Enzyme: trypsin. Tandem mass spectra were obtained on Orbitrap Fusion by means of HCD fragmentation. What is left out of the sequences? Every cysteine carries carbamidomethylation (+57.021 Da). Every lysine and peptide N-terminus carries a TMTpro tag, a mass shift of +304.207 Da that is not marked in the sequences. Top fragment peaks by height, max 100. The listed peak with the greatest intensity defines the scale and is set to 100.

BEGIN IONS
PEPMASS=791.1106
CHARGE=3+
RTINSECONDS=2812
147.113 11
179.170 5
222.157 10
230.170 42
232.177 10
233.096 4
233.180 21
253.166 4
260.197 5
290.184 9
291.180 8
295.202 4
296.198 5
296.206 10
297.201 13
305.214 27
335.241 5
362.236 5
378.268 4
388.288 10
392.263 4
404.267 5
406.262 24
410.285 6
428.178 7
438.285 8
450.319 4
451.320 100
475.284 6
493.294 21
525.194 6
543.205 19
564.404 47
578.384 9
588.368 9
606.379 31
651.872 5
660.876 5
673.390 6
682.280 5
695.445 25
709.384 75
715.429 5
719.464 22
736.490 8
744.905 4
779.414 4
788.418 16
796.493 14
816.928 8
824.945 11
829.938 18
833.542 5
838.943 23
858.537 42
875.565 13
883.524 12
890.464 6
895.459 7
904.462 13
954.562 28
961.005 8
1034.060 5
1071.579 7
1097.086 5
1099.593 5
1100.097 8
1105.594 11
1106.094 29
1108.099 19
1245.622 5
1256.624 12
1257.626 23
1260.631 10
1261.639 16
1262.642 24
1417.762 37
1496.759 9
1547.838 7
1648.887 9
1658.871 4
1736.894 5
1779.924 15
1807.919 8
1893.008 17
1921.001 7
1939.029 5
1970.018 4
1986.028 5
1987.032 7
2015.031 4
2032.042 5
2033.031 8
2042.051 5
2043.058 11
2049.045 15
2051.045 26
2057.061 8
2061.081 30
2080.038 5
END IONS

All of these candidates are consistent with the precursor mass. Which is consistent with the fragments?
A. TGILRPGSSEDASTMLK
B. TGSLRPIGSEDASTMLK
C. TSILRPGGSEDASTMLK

Candidate C, TSILRPGGSEDASTMLK.

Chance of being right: 0.99
Peak labels:
- internal-TM, 233.096
- cleaved tag, 305.214
- a1+, 378.268
- b1+, 406.262
- internal-PGGSE, 428.178
- b5++, 438.285
- y1+, 451.320
- b2-H2O+, 475.284
- b2+, 493.294
- internal-PGGSED, 543.205
- y2+, 564.404
- a3+, 578.384
- b3-H2O+, 588.368
- b3+, 606.379
- b10++, 651.872
- y3+, 695.445
- b11++, 709.384
- b4+, 719.464
- b12++, 744.905
- b13-H2O++, 779.414
- b13++, 788.418
- y4+, 796.493
- b14-H2O++, 829.938
- b14++, 838.943
- b5-NH3+, 858.537
- b5+, 875.565
- y5+, 883.524
- b15-H2O++, 895.459
- b15++, 904.462
- y6+, 954.562
- b16++, 961.005
- b11+, 1417.762
- y12+, 1496.759
- b14-H2O+, 1658.871
- a15+, 1779.924
- b15+, 1807.919
- a16+, 1893.008
- b16+, 1921.001